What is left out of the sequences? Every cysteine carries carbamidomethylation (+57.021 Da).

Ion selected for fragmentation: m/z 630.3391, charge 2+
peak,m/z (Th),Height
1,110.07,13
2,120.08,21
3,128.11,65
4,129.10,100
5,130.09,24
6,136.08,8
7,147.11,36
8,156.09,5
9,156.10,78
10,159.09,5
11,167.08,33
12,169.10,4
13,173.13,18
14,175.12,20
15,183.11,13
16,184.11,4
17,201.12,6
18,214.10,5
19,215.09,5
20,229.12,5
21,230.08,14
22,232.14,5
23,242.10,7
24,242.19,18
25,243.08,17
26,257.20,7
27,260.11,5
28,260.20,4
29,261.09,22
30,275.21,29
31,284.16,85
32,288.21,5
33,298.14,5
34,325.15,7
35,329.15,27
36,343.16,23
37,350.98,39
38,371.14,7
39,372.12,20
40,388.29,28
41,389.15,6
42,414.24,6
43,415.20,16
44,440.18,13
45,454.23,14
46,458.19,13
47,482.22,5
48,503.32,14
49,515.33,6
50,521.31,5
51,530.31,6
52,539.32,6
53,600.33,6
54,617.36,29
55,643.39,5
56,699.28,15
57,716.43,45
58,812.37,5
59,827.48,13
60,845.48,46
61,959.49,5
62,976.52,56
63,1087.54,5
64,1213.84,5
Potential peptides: {"(ac)-LQMEVNDIKK": 0.99}
Modifications: acetylation on the N-terminus
Chemical formula: C54H94N14O18S
Mass error: +3.6 ppm
Protein match: SH3 domain-containing kinase-binding protein 1 (SH3KBP1, Q96B97)
Position in protein: 651-660
Order not shown by the fragments: none
Peak identities: 128.11 [a1], 129.10 [y1-H2O], 130.09 [y1-NH3], 147.11 [y1], 156.10 [b1], 201.12 [internal EV-CO], 229.12 [internal EV], 230.08 [internal ND], 242.19 [internal IK], 243.08 [internal ME-H2O], 257.20 [y2-H2O], 260.11 [internal QM], 261.09 [internal ME], 275.21 [y2], 284.16 [b2], 325.15 [internal EVN-H2O], 329.15 [internal VND], 343.16 [internal EVN], 371.14 [internal QME-H2O], 388.29 [y3], 389.15 [internal QME], 414.24 [y7-H2O 2+], 415.20 [b3], 458.19 [internal EVND], 503.32 [y4], 600.33 [y5-NH3], 617.36 [y5], 716.43 [y6], 827.48 [y7-H2O], 845.48 [y7], 959.49 [y8-NH3], 976.52 [y8]

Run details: The sample derives from Homo sapiens. Digestion enzyme: trypsin. Peptides were fragmented with HCD.